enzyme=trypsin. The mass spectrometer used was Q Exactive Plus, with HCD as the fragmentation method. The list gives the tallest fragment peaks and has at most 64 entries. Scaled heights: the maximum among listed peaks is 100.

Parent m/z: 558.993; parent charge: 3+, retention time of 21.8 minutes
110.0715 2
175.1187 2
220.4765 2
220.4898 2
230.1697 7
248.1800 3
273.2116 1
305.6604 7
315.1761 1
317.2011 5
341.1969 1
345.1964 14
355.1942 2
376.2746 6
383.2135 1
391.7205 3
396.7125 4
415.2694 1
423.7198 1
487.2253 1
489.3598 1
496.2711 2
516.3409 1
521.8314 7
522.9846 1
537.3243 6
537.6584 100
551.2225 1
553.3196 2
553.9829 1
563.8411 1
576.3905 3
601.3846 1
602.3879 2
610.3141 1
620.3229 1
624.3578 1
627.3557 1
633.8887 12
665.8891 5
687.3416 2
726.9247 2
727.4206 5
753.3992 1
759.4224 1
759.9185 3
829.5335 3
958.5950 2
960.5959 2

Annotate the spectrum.
ion	m/z
y1	376.2746
y2	489.3598
y3	576.3905
y6	829.5335
y6^2	415.2694
y10^2	665.8891
b1	345.1964
b5^2	423.7198
y10-64^2	633.8887
a1	317.2011
parent-64^3	537.6584
parent-17^3	553.3196
tag ion	230.1697

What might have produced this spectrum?
[TMT6plex]-DPTM[Oxidation]RPGVSIK[TMT6plex] [99%]